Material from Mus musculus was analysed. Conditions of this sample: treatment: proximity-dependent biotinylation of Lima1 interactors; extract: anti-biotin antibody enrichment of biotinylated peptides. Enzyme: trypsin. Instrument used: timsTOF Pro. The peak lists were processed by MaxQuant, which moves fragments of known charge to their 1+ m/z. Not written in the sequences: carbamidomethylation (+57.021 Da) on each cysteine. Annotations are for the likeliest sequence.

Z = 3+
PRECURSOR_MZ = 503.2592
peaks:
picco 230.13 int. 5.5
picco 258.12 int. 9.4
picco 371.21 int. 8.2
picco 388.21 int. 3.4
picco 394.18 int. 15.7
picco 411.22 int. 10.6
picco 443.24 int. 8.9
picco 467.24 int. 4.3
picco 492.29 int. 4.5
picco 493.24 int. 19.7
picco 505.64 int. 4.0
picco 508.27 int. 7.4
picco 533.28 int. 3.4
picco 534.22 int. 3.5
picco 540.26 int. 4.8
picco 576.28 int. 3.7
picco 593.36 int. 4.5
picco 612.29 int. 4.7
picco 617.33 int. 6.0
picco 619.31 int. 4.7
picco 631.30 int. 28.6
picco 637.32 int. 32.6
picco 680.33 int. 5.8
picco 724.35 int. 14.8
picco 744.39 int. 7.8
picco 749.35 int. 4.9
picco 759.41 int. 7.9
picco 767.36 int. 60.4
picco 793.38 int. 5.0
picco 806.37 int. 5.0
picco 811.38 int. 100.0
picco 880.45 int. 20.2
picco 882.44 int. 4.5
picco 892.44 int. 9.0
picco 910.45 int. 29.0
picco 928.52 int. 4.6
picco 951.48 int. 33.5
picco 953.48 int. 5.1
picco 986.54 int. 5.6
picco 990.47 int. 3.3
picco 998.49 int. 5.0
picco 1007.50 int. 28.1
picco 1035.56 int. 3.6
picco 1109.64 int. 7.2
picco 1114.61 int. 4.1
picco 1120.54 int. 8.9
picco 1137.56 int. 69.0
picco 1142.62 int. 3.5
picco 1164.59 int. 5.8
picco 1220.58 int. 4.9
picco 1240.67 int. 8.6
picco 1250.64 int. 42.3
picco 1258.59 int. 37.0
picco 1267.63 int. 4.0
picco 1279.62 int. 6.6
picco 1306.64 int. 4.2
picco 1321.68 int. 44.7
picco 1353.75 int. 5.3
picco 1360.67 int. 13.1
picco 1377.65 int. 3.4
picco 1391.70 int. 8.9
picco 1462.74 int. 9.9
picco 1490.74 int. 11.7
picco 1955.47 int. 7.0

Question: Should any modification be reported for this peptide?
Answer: Negative.

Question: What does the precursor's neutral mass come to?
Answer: 1506.756 Da. Working: subtract the proton mass 1.00728 from the m/z, then multiply by 3.

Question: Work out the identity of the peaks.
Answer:
- 1137.56: y9
- 767.36: y6
- 1321.68: y11
- 1250.64: y10
- 951.48: y8
- 880.45: y7
- 493.24: y4
- 394.18: y3
- 258.12: b2
- 1120.54: y9-NH3
- 371.21: b3
- 508.27: b8^2
- 230.13: a2
- 749.35: y6-H2O
- 612.29: y5-H2O
- 467.24: y8-H2O^2
- 534.22: internal HHVC
- 388.21: internal IHH

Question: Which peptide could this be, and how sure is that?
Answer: WALWAIHHVCSK
Estimated confidence: almost certain, 99%

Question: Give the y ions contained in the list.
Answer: y3, y4, y6, y7, y8, y9, y10 and y11.